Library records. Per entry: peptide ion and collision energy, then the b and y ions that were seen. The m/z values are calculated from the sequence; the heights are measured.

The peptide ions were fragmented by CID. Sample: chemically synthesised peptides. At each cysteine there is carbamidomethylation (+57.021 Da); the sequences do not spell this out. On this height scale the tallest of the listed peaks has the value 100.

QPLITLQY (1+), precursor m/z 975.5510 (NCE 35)
310.140 18 y2+
339.203 2 b3+
423.224 5 y3+
452.287 8 b4+
524.271 8 y4+
553.334 6 b5+
637.356 9 y5+
666.419 34 b6+
750.440 4 y6+
794.477 100 b7+
847.492 2 y7+

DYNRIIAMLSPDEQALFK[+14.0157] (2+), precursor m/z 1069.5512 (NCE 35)
308.197 3 y2+
421.281 6 y3+
492.318 3 y4+
549.242 4 b4+
620.377 8 y5+
662.326 4 b5+
738.892 2 y13++
749.419 28 y6+
759.867 3 b13++
775.410 10 b6+
846.447 5 b7+
859.414 3 b15++
864.446 4 y7+
873.485 2 y15++
915.956 2 b16++
961.499 24 y8+
977.487 15 b8+
989.491 1 b17++
1012.038 100 y17++
1048.531 24 y9+
1090.571 26 b9+
1161.615 9 y10+
1177.603 22 b10+
1274.656 4 b11+
1292.656 13 y11+
1363.693 15 y12+
1389.683 44 b12+
1476.777 9 y13+
1518.726 12 b13+
1589.861 7 y14+
1646.784 3 b14+
1717.821 4 b15+
1830.906 11 b16+
1977.974 5 b17+

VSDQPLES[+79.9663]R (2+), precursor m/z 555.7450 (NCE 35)
175.119 2 y1+
187.108 13 b2+
302.135 9 b3+
341.152 5 y5++
342.117 9 y2+
405.181 5 y6++
430.193 55 b4+
462.695 25 y7++
471.160 9 y3+
527.246 8 b5+
584.244 16 y4+
640.330 6 b6+
681.297 100 y5+
769.373 6 b7+
809.355 3 y6+
924.382 22 y7+
1011.414 6 y8+

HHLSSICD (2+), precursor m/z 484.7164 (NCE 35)
275.125 4 b2+
294.075 42 y2+
338.182 2 b6++
388.209 4 b3+
407.159 4 y3+
418.198 100 b7++
475.241 36 b4+
494.192 1 y4+
562.273 3 b5+
581.224 3 y5+
675.357 41 b6+
694.308 2 y6+
835.388 3 b7+

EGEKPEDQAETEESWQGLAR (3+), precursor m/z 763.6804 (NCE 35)
246.156 27 y2+
316.114 2 b3+
359.240 9 y3+
365.703 2 y6++
416.262 100 y4+
444.209 8 b4+
473.741 3 y8++
492.717 2 b9++
541.262 2 b5+
544.320 48 y5+
557.238 7 b10++
588.786 5 y10++
607.762 12 b11++
653.307 2 y11++
670.304 10 b6+
672.284 25 b12++
730.399 42 y6+
736.805 62 b13++
752.855 32 y13++
780.321 23 b14++
785.331 6 b7+
810.368 1 y14++
817.432 42 y7+
873.360 18 b15++
874.890 3 y15++
913.390 4 b8+
937.390 93 b16++
946.474 29 y8+
984.427 6 b9+
987.464 1 y17++
1022.443 81 b18++
1057.961 49 b19++
1075.517 15 y9+
1113.469 7 b10+
1176.564 6 y10+
1214.517 4 b11+
1305.607 1 y11+
1343.560 4 b12+
1559.634 1 b14+